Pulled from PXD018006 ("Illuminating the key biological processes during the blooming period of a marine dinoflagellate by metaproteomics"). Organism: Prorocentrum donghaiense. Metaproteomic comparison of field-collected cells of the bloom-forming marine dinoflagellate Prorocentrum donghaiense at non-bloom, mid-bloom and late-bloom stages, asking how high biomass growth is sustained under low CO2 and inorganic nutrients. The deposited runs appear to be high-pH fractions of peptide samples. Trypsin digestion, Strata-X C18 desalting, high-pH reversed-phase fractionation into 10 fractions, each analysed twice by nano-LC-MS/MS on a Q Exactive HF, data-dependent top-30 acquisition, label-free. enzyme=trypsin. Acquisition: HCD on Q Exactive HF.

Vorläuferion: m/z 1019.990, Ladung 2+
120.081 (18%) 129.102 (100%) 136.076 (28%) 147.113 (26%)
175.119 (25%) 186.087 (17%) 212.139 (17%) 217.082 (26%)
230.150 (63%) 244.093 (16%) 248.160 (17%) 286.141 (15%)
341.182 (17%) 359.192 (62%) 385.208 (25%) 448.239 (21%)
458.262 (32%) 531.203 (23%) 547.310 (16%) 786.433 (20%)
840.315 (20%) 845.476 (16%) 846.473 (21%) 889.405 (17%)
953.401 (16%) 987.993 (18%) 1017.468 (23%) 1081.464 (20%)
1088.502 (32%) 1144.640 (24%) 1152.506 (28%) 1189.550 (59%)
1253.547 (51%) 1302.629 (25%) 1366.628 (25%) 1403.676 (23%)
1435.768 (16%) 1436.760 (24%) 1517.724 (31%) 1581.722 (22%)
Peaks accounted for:
- 175.119: y1
- 840.315: y6
- 953.401: y7
- 1081.464: y8
- 1152.506: y9
- 1253.547: y10
- 1366.628: y11
- 1581.722: y13
- 230.150: b2
- 359.192: b3
- 458.262: b4
- 786.433: b7
- 889.405: y7-CH4SO
- 1017.468: y8-CH4SO
- 1088.502: y9-CH4SO
- 1189.550: y10-CH4SO
- 1302.629: y11-CH4SO
- 1403.676: y12-CH4SO
- 1517.724: y13-CH4SO
- 212.139: b2-H2O
- 341.182: b3-H2O
- 987.993: parent-CH4SO²⁺
Potential peptides:
* TKEVNTLTAQIEEEM(+15.99)MR [0.50]
* TKEVNTLTAQIEEEMM(+15.99)R [0.45]
These differ only in where the modification sits.